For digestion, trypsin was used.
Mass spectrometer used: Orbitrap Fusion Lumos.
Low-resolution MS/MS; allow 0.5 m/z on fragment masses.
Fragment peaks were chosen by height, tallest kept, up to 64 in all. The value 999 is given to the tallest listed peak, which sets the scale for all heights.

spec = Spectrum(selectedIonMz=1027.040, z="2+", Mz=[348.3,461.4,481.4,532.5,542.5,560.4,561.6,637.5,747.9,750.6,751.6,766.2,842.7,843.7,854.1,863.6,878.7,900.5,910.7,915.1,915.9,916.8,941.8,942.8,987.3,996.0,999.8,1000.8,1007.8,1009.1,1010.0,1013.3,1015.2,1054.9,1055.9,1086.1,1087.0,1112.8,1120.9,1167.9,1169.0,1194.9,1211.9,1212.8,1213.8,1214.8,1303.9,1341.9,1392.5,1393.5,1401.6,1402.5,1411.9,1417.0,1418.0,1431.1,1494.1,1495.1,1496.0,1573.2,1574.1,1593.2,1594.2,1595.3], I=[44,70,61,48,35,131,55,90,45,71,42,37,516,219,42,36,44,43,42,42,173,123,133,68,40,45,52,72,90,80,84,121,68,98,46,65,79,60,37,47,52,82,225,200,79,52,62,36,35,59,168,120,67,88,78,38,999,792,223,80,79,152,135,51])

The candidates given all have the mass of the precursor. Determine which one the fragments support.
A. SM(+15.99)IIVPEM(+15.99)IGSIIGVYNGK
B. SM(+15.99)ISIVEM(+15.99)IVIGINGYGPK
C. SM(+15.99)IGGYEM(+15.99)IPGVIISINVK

Chosen: A (SM(+15.99)IIVPEM(+15.99)IGSIIGVYNGK). The counts of b and y ions that match are 15 for A, 1 for B and 5 for C.

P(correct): 0.98
Fragment matches: b3 = 348.3; b4 = 461.4; y4 = 481.4; a5 = 532.5; b5-H2O = 542.5; b5 = 560.4; b5 isotope = 561.6; y6 = 637.5; y14++ = 747.9; y7 = 750.6; y7 isotope = 751.6; y8 = 863.6; b8-H2O = 915.9; b8-H2O isotope = 916.8; y10 = 1007.8; y11 = 1120.9; b12 = 1303.9; b13 = 1417.0; b13 isotope = 1418.0; y14 = 1494.1; y14 isotope = 1495.1; b15 = 1573.2; b15 isotope = 1574.1; y15 = 1593.2; y15 isotope = 1594.2